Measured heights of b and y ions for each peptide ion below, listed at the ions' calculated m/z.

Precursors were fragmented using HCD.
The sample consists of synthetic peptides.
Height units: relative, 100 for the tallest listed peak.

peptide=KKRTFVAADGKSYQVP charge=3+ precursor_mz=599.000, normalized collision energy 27
116.071 57 y1
129.102 2 b2²⁺
215.139 10 y2
380.745 5 b6²⁺
416.264 8 b7²⁺
451.782 7 b8²⁺
509.296 5 b9²⁺
601.854 3 b11²⁺
645.370 1 b12²⁺
726.902 2 b13²⁺
760.483 1 b6
790.931 37 b14²⁺
833.949 1 y15²⁺
840.465 100 b15²⁺
893.436 2 y8
964.473 1 y9
1017.584 4 b9

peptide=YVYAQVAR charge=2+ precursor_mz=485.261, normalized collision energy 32
175.119 4 y1
246.156 2 y2
263.139 15 b2
345.224 4 y3
426.202 1 b3
473.283 12 y4
544.320 24 y5
707.383 100 y6
806.452 9 y7

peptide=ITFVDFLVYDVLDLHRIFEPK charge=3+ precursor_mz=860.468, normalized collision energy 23
215.139 49 b2
244.166 7 y2
362.207 13 b3
461.276 12 b4
520.306 1 y8²⁺
576.303 9 b5
577.819 3 y9²⁺
634.362 1 y10²⁺
683.896 4 y11²⁺
723.371 7 b6
741.409 7 y12²⁺
822.941 29 y13²⁺
836.455 5 b7
872.475 39 y14²⁺
929.017 36 y15²⁺
935.524 3 b8
1002.551 30 y16²⁺
1039.605 3 y8
1060.065 88 y17²⁺
1109.599 50 y18²⁺
1168.620 3 b19²⁺
1183.133 100 y19²⁺
1233.657 25 y20²⁺

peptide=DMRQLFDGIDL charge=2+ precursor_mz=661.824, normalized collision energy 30
132.102 22 y1
247.129 95 y2
360.213 2 y3
403.176 10 b3
453.711 3 b7²⁺
482.221 9 b8²⁺
531.234 10 b4
532.261 2 y5
538.763 2 b9²⁺
644.318 39 b5
679.330 2 y6
791.387 40 b6
906.414 42 b7
963.435 100 b8
1076.519 69 b9
1191.546 28 b10